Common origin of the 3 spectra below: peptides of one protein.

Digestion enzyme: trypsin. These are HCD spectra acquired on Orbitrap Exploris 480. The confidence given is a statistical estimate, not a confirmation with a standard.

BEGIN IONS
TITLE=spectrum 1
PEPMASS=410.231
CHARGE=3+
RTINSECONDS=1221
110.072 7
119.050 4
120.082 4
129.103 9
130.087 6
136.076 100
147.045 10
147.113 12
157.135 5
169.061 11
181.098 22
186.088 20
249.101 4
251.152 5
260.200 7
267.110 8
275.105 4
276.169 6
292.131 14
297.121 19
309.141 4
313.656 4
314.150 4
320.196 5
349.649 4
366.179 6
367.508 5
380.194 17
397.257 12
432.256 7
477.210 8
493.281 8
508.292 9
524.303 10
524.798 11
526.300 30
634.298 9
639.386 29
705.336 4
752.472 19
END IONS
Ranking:
- YQGQLLEHIK (near certain, 99%)
Fragment matches: 110.072: immonium H | 129.103: y1-H2O | 130.087: y1-NH3 | 136.076: immonium Y | 147.113: y1 | 186.088: internal-QG | 249.101: internal-EH-H2O | 251.152: internal-HI | 260.200: y2 | 267.110: internal-EH | 275.105: b2-NH3 | 292.131: b2 | 314.150: internal-QGQ | 320.196: y5^2+ | 380.194: internal-LEH | 397.257: y3 | 432.256: y7-NH3^2+ | 477.210: b4 | 493.281: internal-LLEH | 508.292: y4-H2O | 524.303: y9-H2O^2+ | 524.798: y9-NH3^2+ | 526.300: y4 | 639.386: y5 | 752.472: y6

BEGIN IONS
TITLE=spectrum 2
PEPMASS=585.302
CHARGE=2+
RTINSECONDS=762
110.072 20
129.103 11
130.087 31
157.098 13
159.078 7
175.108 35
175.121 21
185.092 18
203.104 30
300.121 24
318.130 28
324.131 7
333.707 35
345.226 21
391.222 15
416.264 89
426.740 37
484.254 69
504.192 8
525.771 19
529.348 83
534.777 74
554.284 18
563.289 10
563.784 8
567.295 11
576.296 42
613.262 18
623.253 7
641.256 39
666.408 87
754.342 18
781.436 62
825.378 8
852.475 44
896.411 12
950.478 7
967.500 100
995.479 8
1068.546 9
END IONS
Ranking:
- TTDADHIAAVR (near certain, 99%)
Fragment matches: 110.072: immonium H | 175.108: a2 | 175.121: y1 | 185.092: b2-H2O | 203.104: b2 | 300.121: b3-H2O | 318.130: b3 | 324.131: internal-ADH | 333.707: y6^2+ | 345.226: y3 | 391.222: y7^2+ | 416.264: y4 | 426.740: y8^2+ | 484.254: y9^2+ | 504.192: b5 | 525.771: y10-H2O^2+ | 529.348: y5 | 534.777: y10^2+ | 576.296: precursor-H2O^2+ | 613.262: a6 | 641.256: b6 | 666.408: y6 | 754.342: b7 | 781.436: y7 | 825.378: b8 | 852.475: y8 | 896.411: b9 | 950.478: y9-NH3 | 967.500: y9 | 995.479: b10 | 1068.546: y10

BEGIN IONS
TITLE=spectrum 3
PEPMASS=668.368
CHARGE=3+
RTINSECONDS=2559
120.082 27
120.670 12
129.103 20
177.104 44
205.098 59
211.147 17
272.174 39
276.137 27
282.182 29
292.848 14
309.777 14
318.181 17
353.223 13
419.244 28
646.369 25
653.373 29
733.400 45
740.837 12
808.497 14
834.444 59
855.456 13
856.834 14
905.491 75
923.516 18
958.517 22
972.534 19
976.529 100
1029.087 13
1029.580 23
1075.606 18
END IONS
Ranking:
- GFAPLAAATQVAATSNLFPR (near certain, 99%)
Fragment matches: 120.082: immonium F | 177.104: a2 | 205.098: b2 | 211.147: internal-PL | 272.174: y2 | 276.137: b3 | 282.182: internal-APL | 353.223: internal-APLA | 419.244: y3 | 646.369: y5 | 733.400: y6 | 834.444: y7 | 905.491: y8 | 958.517: y9-H2O | 976.529: y9 | 1075.606: y10

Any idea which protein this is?
Methionine--tRNA ligase (metG, A0A4P6HNU1, Solidesulfovibrio carbinolicus).

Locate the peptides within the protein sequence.
TTDADHIAAVR (94-104), YQGQLLEHIK (165-174), GFAPLAAATQVAATSNLFPR (487-506).

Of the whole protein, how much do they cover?
Together they cover 41 out of 651 residues (6%).